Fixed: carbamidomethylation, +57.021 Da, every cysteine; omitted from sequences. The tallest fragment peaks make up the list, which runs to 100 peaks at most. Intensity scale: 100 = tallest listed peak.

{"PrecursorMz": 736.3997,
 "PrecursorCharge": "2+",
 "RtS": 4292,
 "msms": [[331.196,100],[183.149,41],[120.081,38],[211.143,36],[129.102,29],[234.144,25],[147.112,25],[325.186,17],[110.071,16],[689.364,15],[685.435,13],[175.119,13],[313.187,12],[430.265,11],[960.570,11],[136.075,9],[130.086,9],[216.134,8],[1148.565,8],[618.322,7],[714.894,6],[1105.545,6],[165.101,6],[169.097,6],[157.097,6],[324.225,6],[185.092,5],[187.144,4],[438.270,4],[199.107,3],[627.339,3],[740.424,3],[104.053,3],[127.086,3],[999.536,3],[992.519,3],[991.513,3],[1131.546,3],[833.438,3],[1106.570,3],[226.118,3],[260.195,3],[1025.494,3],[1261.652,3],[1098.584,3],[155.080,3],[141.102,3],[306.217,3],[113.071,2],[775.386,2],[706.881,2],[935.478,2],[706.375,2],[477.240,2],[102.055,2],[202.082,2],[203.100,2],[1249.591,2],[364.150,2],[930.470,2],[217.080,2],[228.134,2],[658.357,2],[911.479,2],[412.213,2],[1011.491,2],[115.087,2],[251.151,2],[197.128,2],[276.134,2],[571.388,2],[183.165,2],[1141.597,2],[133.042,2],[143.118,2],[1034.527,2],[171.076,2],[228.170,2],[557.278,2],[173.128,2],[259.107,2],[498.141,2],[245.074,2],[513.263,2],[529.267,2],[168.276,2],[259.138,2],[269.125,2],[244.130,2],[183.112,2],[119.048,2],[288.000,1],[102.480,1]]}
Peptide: LPINSTR[+0.9840]AGMVPSK (prob. 95%)
Chemical formula: C63H110N18O20S
Mass error: -1.1 ppm
Matched intensity: 61%
Neutral mass: 1470.785 Da
Order not shown by the fragments: L1-P2, S5-R7, G9-M10
Peak labels: [(147.112, "y1"), (234.144, "y2"), (331.196, "y3"), (430.265, "y4"), (618.322, "y6"), (689.364, "y7"), (1034.527, "y10"), (1148.565, "y11"), (1261.652, "y12"), (211.143, "b2"), (324.225, "b3"), (438.270, "b4"), (1141.597, "b11"), (129.102, "y1-H2O"), (130.086, "y1-NH3"), (216.134, "y2-H2O"), (313.187, "y3-H2O"), (930.470, "y9-NH3"), (1131.546, "y11-NH3"), (306.217, "b3-H2O"), (183.149, "a2"), (157.097, "internal-PS-CO"), (185.092, "internal-PS"), (197.128, "internal-VP"), (202.082, "internal-NS"), (228.134, "internal-IN"), (259.138, "internal-TR[+0.9840]"), (325.186, "internal-PIN"), (513.263, "internal-PINST"), (104.053, "imm M")]

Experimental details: The sample was obtained from Homo sapiens. Recorded for this sample: material: colon mucosa biopsy; clinical group: rheumatoid arthritis, gastrointestinal healthy; method: label-free LC-MS/MS, Q Exactive Plus, positive DDA. Proteins were cut into peptides with trypsin. Method used for fragmentation: HCD.